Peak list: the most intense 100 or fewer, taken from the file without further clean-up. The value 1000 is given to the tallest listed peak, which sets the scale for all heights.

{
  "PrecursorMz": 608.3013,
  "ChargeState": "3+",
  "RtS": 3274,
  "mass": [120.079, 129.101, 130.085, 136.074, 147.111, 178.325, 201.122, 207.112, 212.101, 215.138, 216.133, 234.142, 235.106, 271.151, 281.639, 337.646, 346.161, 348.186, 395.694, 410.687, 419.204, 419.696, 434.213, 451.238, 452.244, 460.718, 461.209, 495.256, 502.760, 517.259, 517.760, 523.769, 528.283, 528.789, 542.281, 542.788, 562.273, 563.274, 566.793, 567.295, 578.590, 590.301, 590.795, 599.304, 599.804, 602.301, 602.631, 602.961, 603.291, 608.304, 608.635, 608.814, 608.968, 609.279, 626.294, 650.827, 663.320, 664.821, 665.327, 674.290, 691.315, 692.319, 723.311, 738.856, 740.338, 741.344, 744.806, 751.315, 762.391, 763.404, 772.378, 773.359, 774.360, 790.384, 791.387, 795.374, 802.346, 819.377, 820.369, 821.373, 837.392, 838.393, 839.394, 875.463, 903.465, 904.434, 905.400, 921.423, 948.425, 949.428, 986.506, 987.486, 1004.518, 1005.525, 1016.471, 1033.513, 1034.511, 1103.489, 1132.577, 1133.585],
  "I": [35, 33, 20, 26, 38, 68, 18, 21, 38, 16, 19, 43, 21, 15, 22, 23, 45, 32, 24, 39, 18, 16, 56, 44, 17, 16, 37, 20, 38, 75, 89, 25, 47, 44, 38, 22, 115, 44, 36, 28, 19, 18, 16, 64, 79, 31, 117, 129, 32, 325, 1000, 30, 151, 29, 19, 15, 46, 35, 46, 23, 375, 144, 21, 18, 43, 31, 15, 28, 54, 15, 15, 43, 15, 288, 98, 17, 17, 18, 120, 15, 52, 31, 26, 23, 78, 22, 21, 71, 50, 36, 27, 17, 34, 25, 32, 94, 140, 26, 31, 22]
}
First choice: RNYQEVIT(-h2o)PNMFNSK (85%); else anything else (15%)
Modified residues: dehydration on T8
Molecular formula: C80H123N23O24S
Matched intensity: 62%
Bonds covered: 13 of 14
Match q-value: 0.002
Precursor neutral mass: 1821.882 Da
Order not fixed by the main ion series: R1-N2
Fragment annotation: imm. F at 120.079; y1-H2O+ at 129.101; y1-NH3+ at 130.085; imm. Y at 136.074; y1+ at 147.111; int. PN at 212.101; y2-H2O+ at 216.133; y2+ at 234.142; b2+ at 271.151; b4++ at 281.639; b5-NH3++ at 337.646; b5++ at 346.161; y3+ at 348.186; b6++ at 395.694; y7-NH3++ at 410.687; y7++ at 419.204; b3+ at 434.213; y8++ at 460.718; y4+ at 495.256; y9++ at 517.259; y9++ 13C at 517.760; b9++ at 542.281; b9++ 13C at 542.788; b4+ at 562.273; b4+ 13C at 563.274; y10++ at 566.793; y10++ 13C at 567.295; b10-H2O++ at 590.301; b10-NH3++ at 590.795; b10++ at 599.304; b10++ 13C at 599.804; parent-H2O+++ at 602.301; parent-NH3+++ at 602.631; parent-NH3+++ 13C at 602.961; parent-NH3+++ 13C2 at 603.291; parent+++ at 608.304; y5+ at 626.294; a5+ at 663.320; b11++ at 664.821; b11++ 13C at 665.327; b5-NH3+ at 674.290; b5+ at 691.315; b5+ 13C at 692.319; y6-NH3+ at 723.311; y6+ at 740.338; y6+ 13C at 741.344; a6+ at 762.391; b6-H2O+ at 772.378; b6-NH3+ at 773.359; b6-NH3+ 13C at 774.360; b6+ at 790.384; b6+ 13C at 791.387; b13++ at 795.374; y7-H2O+ at 819.377; y7-NH3+ at 820.369; y7-NH3+ 13C at 821.373; y7+ at 837.392; y7+ 13C at 838.393; y7+ 13C2 at 839.394; b7+ at 903.465; b8+ at 986.506; y9-NH3+ at 1016.471; y9+ at 1033.513; y10+ at 1132.577; y10+ 13C at 1133.585

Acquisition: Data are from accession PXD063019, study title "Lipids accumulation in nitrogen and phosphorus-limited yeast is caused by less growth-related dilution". Species listed for the study: Yarrowia lipolytica and Rhodotorula toruloides. Experimental condition: strain: IFO0880; material: cells; method: label-free data-dependent acquisition, Orbitrap Fusion Lumos. Proteins were proteolysed with trypsin. Ions fragmented via HCD.